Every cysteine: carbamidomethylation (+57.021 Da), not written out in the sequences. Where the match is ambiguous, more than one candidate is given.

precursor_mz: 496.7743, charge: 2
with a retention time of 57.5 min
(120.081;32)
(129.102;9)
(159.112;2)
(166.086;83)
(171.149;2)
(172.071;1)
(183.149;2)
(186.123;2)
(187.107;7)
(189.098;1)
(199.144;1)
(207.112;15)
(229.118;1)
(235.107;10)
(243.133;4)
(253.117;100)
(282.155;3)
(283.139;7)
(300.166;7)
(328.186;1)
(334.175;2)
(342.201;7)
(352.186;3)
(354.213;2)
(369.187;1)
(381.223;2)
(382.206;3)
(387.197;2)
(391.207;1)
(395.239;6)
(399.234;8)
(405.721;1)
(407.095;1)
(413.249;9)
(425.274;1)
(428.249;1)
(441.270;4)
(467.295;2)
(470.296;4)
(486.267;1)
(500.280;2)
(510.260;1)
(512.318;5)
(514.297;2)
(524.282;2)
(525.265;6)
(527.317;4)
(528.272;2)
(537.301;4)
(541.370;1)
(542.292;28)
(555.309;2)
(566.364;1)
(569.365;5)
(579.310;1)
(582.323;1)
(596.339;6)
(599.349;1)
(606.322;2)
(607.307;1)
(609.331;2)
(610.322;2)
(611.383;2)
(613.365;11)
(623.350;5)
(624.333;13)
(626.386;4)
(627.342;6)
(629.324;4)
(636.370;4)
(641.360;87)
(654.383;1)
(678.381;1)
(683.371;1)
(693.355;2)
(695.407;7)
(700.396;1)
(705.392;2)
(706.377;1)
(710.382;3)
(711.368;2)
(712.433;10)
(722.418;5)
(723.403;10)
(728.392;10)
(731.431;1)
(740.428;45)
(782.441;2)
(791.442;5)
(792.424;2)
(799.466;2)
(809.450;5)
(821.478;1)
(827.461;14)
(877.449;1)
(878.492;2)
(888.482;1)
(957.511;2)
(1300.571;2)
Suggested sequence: NGKLEVVSF, 99%
Modified residues: none; Elemental formula: C45H73N11O14; Calculated mass: 991.5338 Da; Precursor error: +0.2 ppm; Matched intensity: 77%; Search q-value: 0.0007; Protein: ATPase family AAA domain-containing protein 2B (ATAD2B, Q9ULI0); Location: 1287-1295; Measured neutral mass: 991.534 Da
Peaks accounted for:
- imm(F), 120.081
- int. VS-CO, 159.112
- y1+, 166.086
- int. VV-CO, 171.149
- b2+, 172.071
- int. GK, 186.123
- int. VS, 187.107
- int. VV, 199.144
- int. EV, 229.118
- y2-H2O+, 235.107
- int. LE, 243.133
- y2+, 253.117
- b3-H2O+, 282.155
- b3-NH3+, 283.139
- b3+, 300.166
- int. EVV, 328.186
- y3-H2O+, 334.175
- int. LEV, 342.201
- y3+, 352.186
- b4-H2O+, 395.239
- b8-NH3++, 405.721
- b4+, 413.249
- int. GKLE, 428.249
- int. LEVV, 441.270
- int. KLEV, 470.296
- a5+, 514.297
- b5-H2O+, 524.282
- b5-NH3+, 525.265
- b5+, 542.292
- a6+, 613.365
- b6-H2O+, 623.350
- b6-NH3+, 624.333
- b6+, 641.360
- a7+, 712.433
- b7-H2O+, 722.418
- b7-NH3+, 723.403
- b7+, 740.428
- a8+, 799.466
- b8-H2O+, 809.450
- y7+, 821.478
- b8+, 827.461
- y8+, 878.492

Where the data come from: No enzymatic digestion preceded the measurement of these peptides. Instrument of acquisition: Orbitrap Fusion Lumos.